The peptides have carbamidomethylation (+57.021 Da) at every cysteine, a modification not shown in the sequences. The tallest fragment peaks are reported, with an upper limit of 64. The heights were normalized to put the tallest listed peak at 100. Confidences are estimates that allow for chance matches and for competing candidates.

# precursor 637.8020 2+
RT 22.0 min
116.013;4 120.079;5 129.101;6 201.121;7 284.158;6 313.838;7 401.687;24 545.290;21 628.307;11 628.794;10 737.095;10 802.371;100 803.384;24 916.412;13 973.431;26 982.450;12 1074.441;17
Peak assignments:
201.121,b_2
284.158,b_3-18
401.687,y_6^2
545.290,y_4
628.794,precursor-18^2
802.371,y_6
916.412,y_7
973.431,y_8
Peptide: ISTGNPCPICR
Estimated confidence: firm
Alternative assignments: none in contention
Modifications: only the fixed ones
Theoretical neutral mass: 1273.5907 Da
Intensity explained: 69%
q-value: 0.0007
From protein: Small ribosomal subunit protein mS40 (mRpS18B, Q9VIN9)
Species: Drosophila melanogaster
Residues whose order the peaks leave open: I1-S2, P6-C7, P8-R11

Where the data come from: The sample comes from Drosophila melanogaster. Sample conditions: strain: S2 cells; material: nuclear extract; extract: immunoprecipitation eluate. The protease used was trypsin. Spectra were acquired on Orbitrap Fusion Lumos.